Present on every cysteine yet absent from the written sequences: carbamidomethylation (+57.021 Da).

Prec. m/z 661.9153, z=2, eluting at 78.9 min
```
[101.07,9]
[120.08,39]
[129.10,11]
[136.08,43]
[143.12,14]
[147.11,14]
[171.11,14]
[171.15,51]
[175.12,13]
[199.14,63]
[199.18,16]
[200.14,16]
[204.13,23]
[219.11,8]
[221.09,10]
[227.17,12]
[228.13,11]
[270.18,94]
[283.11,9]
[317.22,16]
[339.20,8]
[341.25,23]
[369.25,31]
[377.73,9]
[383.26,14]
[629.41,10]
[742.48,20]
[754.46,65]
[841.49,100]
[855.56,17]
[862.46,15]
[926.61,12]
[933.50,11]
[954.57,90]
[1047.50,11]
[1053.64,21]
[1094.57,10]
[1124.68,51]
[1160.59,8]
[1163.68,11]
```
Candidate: VVAVISPVLVGNR
ID confidence: 0.90
Formula: C60H107N17O16
Calculated monoisotopic mass: 1321.8082 Da
Precursor mass error: +5.9 ppm
Matched intensity: 64%
Backbone bonds with an ion: 6 of 12
Source protein: Riboflavin biosynthesis protein PYRD, chloroplastic (AXG93_977s1250, A0A176WBS8)
Location: 338-350
Protein's organism: Marchantia polymorpha
Ions assigned: 143.12 int. VA-CO, 171.11 int. VA, 171.15 a2, 175.12 y1, 199.14 b2, 270.18 b3, 341.25 a4, 369.25 b4, 377.73 y7++, 383.26 int. VAVI, 754.46 y7, 841.49 y8, 954.57 y9, 1053.64 y10, 1124.68 y11

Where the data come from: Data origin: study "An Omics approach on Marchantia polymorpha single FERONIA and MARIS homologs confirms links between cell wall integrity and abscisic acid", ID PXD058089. Derived from Marchantia polymorpha. Conditions of this sample: run type: fraction series; material: thallus with rhizoids; pooled conditions: Tak-1, Tak-2, Mpfer-1, Mpmri-1; extract: strong cation exchange fractionation; fraction: SCX fraction 7. Digestion: trypsin. Spectra were recorded on Q Exactive Plus using HCD fragmentation.